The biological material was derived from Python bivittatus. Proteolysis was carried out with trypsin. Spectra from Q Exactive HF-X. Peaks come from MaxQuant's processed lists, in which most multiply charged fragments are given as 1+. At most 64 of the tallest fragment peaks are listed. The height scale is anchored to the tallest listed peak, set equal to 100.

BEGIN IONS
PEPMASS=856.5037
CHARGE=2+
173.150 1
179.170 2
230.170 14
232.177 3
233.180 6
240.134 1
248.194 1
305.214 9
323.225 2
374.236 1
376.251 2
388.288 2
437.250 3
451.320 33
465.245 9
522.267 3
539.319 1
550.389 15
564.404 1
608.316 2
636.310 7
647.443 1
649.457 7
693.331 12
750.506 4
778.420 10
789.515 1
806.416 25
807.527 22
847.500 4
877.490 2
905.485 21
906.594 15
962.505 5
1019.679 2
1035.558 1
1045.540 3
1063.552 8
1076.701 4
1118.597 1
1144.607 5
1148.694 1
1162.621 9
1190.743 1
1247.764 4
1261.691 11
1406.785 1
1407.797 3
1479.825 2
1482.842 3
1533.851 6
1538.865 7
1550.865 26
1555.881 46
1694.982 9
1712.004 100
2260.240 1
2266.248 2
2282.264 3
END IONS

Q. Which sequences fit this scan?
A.
* [TMTpro]-C[Carbamidomethyl]GNGIVGTVVK[TMTpro]	near certain

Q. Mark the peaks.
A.
whole tag 305.214
a1 437.250
y1 451.320
b1 465.245
b2 522.267
y2 550.389
a3 608.316
b3 636.310
y3 649.457
b4 693.331
y4 750.506
a5 778.420
y5-H2O 789.515
b5 806.416
y5 807.527
prec-H2O++ 847.500
a6 877.490
b6 905.485
y6 906.594
b7 962.505
y7 1019.679
a8 1035.558
b8-H2O 1045.540
b8 1063.552
y8 1076.701
b9-H2O 1144.607
b9 1162.621
y9 1190.743
y10 1247.764
b10 1261.691
prec 1712.004

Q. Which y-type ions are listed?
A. y1, y2, y3, y4, y5, y6, y7, y8, y9 and y10.

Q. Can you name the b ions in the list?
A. b1, b2, b3, b4, b5, b6, b7, b8, b9 and b10.

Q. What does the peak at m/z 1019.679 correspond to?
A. mz=1019.679; ion=y7; description=the last 7 residues (IVGTVVK), charge 1+